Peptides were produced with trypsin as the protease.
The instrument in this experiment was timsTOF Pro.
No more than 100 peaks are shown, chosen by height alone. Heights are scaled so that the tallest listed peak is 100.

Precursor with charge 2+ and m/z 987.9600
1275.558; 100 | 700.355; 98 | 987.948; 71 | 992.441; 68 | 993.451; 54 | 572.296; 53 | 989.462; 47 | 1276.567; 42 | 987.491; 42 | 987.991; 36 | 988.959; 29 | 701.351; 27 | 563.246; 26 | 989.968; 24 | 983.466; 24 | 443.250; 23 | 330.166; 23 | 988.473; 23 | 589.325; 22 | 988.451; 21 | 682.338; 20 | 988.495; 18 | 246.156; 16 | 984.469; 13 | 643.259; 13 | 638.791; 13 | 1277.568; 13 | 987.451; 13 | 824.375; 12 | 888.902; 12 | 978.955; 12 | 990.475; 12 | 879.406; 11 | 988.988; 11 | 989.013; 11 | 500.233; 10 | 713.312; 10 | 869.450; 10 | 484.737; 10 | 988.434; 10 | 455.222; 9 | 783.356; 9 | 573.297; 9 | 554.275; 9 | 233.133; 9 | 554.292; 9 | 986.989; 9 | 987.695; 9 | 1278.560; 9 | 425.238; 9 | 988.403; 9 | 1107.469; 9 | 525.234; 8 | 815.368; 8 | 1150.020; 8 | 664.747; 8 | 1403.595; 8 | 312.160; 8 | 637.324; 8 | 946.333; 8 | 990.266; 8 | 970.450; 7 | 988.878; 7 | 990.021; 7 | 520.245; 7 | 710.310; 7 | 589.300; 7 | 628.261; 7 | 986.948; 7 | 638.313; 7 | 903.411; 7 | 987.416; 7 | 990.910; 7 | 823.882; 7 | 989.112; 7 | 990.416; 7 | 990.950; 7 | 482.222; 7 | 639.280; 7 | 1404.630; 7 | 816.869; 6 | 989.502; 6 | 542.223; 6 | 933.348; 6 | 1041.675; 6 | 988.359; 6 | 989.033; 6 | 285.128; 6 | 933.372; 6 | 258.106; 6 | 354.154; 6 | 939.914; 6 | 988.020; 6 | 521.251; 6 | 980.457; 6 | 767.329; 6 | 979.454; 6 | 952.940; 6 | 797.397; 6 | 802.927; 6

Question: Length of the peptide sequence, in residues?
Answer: Peptide length = 18 residues.

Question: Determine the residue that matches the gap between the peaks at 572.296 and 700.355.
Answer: gap=128.059; residue=glutamine (Q); residue mass=128.059

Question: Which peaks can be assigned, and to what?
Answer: 246.156 y(2), 563.246 y(5), 710.310 y(6), 992.441 y(9), 1107.469 y(10), 1275.558 y(12), 1403.595 y(13), 330.166 b(3), 443.250 b(4), 572.296 b(5), 700.355 b(6), 797.397 b(7), 983.466 b(9), 312.160 b(3)-H2O, 425.238 b(4)-H2O, 554.275 b(5)-H2O, 682.338 b(6)-H2O, 978.955 precursor-H2O++, 987.948 precursor++, 258.106 int(EQ), 500.233 int(ELEQ), 573.297 b(5) isotope, 979.454 precursor-H2O++ isotope, 984.469 b(9) isotope, 993.451 y(9) isotope, 1276.567 y(12) isotope, 1277.568 y(12) 2nd isotope, 1278.560 y(12) 3rd isotope

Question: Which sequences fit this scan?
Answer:
1. TVELEQPADPANFDSDAR: near certain, 99%

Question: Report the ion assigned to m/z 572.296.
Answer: The peak at m/z 572.296 is b(5): the first 5 residues (TVELE), charge 1+.

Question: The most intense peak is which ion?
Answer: m/z 1275.558: y(12), the last 12 residues (PADPANFDSDAR), charge 1+.

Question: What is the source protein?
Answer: Acetyl-CoA carboxylase (XAT740_LOCUS257, A0A813PB11, Adineta ricciae), residues 2037 to 2054; it is shared, with other genes numbering 15.

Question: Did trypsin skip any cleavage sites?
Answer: Missed cleavages: none.